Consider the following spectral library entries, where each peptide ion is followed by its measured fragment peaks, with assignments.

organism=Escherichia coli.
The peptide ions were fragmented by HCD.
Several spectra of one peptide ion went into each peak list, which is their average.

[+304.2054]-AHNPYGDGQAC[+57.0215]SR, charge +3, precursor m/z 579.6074
  110.072 10000 <immonium H>
  136.077 997 <immonium Y>
  139.087 534
  141.094 293
  141.103 396
  143.101 660
  145.101 845
  145.111 340
  147.109 634
  149.118 345
  157.098 305
  158.094 332 <y1-17>
  161.112 316
  163.099 739
  163.112 611
  165.119 457
  166.103 919
  175.120 1242 <y1>
  201.184 1520
  203.185 403
  205.192 491
  219.195 1344
  223.202 464
  233.130 2118 <int PY-28>
  243.160 1016
  252.111 640 <int HN>
  257.158 4177 <b2^2>
  261.125 320 <int PY>
  262.153 390 <y2>
  291.669 524
  300.182 743
  304.164 328
  304.229 510
  305.174 311 <b3-18^2>
  305.212 892 <tag ion>
  314.180 5088 <b3^2>
  323.222 878
  341.116 648
  348.254 685 <a1>
  362.707 949 <b4^2>
  375.247 435
  376.249 7690 <b1>
  405.157 438 <y3-17>
  422.183 331 <y3>
  430.241 286
  433.175 295 <int PYGD>
  435.726 318 <b5-17^2>
  451.319 336
  485.314 1021 <a2>
  493.222 729 <y4>
  513.310 1904 <b2>
  555.737 347 <y10^2>
  562.354 353
  574.983 480
  599.358 311 <a3>
  627.354 1591 <b3>
  678.304 3062 <y6>
  709.376 410
  718.382 374
  793.330 676 <y7>
  833.330 345 <y8-17>
  850.354 3716 <y8>
  1013.417 1487 <y9>
  1110.472 2095 <y10>
Chance of being right: 99%

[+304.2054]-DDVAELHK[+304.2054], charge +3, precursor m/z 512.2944
  100.076 619
  101.072 710
  102.056 1975 <immonium E>
  110.072 10000 <immonium H>
  129.103 569
  136.076 648
  139.087 1514
  141.094 939
  141.103 961
  143.101 1368
  143.111 443
  145.101 2340
  145.110 548
  147.109 1638
  149.117 1114
  153.109 1025
  156.078 657
  157.098 1205
  158.082 747
  158.093 583
  159.105 801
  160.088 873
  161.111 790
  162.096 953
  163.099 2507
  163.112 2031
  165.118 1245
  166.102 4941
  175.120 2517
  184.098 440
  199.109 3579
  201.115 1564
  201.184 4741
  203.184 1188
  205.191 1677
  219.194 3828
  221.196 649
  223.202 1250
  259.094 2896
  261.101 984
  294.692 3313 <y2^2>
  305.211 1989 <tag ion>
  323.222 1597
  376.249 686
  418.300 499
  420.238 1060 <b1>
  436.249 667
  451.318 5190 <y1>
  533.323 1288
  535.267 4158 <b2>
  551.276 910
  588.378 1873 <y2>
  606.330 573
  634.335 1860 <b3>
  702.337 604
  705.375 1876 <b4>
  718.365 533
  721.404 1214
  722.431 577
  806.425 521 <a5>
  825.444 1310
  834.417 2720 <b5>
  883.507 564
  947.504 631 <b6>
Chance of being right: 99%

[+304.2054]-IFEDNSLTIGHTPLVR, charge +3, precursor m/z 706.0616
  101.072 1302
  102.056 1295 <immonium E>
  104.054 944
  110.073 10000 <immonium H>
  136.077 1631
  139.088 1416
  141.094 1086
  141.104 1193
  143.101 1979
  145.102 2539
  145.111 1175
  147.110 1984
  149.118 1283
  158.094 1039 <y1-17>
  159.093 1118
  161.112 1172
  163.100 941
  163.112 1338
  166.102 1501
  167.094 1220 <int GH-28>
  175.120 6528 <y1>
  183.151 980 <int PL-28>
  187.145 1538 <int LT-28>
  195.090 2437 <int GH>
  201.185 4136
  203.185 1194
  205.192 1421
  211.146 1278 <int PL>
  215.141 930 <int LT>
  219.195 3230
  221.196 962
  223.202 1094
  239.116 1153 <int HT>
  296.138 1362 <int GHT>
  305.212 2944 <tag ion>
  323.223 1418
  352.717 1345 <y6-18^2>
  381.228 1207 <y7-18^2>
  390.304 1084 <a1>
  418.297 8794 <b1>
  440.283 1257
  451.320 1871
  467.303 1476 <y4-17>
  484.329 5840 <y4>
  496.757 1060
  505.763 1530
  541.352 934
  565.367 2820 <b2>
  585.377 3186 <y5>
  694.411 1858 <b3>
  710.380 1636
  722.438 2178 <y6>
  779.460 7876 <y7>
  809.439 3269 <b4>
  812.374 1181
  821.435 1750
  823.467 1027
  892.545 3154 <y8>
  923.482 2345 <b5>
  959.440 1232
  992.503 1997 <b6-18>
  993.602 4248 <y9>
  1010.516 3110 <b6>
  1206.640 1148 <b8-18>
Chance of being right: 99%